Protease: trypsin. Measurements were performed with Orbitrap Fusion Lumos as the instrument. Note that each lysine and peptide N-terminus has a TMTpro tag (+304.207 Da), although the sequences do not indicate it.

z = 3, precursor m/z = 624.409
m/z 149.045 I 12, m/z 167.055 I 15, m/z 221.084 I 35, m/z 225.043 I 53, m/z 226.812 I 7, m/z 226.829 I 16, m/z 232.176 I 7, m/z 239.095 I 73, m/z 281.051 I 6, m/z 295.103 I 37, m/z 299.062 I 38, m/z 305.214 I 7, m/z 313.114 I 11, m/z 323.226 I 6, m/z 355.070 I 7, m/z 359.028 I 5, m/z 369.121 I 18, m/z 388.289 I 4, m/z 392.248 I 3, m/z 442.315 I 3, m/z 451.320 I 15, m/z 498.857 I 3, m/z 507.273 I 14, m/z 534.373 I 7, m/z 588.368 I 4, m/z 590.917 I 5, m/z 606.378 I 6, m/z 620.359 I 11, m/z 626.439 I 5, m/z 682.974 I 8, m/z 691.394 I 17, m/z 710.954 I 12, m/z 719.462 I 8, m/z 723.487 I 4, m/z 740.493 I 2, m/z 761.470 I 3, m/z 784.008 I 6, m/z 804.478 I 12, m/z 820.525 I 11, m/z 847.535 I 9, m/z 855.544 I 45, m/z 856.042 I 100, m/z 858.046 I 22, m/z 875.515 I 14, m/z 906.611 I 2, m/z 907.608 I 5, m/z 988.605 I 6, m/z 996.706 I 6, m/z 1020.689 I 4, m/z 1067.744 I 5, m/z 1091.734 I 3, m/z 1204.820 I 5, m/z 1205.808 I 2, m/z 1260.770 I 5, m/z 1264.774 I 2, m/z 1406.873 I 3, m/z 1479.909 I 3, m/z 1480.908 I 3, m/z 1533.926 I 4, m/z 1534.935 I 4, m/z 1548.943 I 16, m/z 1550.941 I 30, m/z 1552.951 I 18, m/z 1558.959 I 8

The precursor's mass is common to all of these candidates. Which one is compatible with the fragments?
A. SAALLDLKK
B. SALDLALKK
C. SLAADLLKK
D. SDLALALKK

Option D, SDLALALKK.

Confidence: very high
Fragment assignments:
tag ion 305.214
b1 392.248
y2(2+) 442.315
y1 451.320
y3(2+) 498.857
b2 507.273
y4(2+) 534.373
y5(2+) 590.917
b3 620.359
y6(2+) 626.439
y7(2+) 682.974
b4 691.394
b8(2+) 710.954
y8(2+) 740.493
b5 804.478
b6 875.515
b7 988.605
y3 996.706
y4 1067.744